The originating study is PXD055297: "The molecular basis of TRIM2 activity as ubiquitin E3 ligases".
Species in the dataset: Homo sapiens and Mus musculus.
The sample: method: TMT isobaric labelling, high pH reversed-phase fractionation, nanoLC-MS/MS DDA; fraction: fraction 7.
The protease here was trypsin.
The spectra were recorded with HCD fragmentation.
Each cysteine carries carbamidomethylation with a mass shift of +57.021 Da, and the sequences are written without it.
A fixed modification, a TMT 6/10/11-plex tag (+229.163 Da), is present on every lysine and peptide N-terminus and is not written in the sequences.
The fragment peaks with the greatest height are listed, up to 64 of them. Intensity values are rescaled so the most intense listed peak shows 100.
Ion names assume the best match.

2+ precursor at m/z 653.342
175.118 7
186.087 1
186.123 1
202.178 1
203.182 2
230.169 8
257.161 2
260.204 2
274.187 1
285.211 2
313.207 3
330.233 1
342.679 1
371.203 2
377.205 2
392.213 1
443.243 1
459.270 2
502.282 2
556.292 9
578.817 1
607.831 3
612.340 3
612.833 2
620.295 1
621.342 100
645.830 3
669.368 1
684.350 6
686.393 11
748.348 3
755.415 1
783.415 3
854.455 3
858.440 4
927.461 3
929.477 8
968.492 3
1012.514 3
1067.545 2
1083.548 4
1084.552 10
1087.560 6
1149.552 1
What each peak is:
y1 +R	175.118
y2 +V	274.187
y4 +AN	459.270
y6 +QV	686.393
y8 +GD	858.440
y9 +A	929.477
b1 +M[+15.9949]	377.205
b4 +AGD	620.295
b5 +Q	748.348
y2-NH3	257.161
y3-NH3	371.203
y6-NH3	669.368
y7-H2O	783.415
y7-H2O 2+	392.213
b4-CH4SO	556.292
b5-CH4SO	684.350
b7-CH4SO	854.455
b8-CH4SO	968.492
p-CH4SO 2+	621.342
tag ion	230.169
Top candidate: M[+15.9949]AGDQVANVR (0.99)
Mods: oxidation on M1 | Calculated mass: 1304.6710 Da | Matched intensity: 74% | Backbone bonds with an ion: 7 of 9 | Measured neutral mass: 1304.669 Da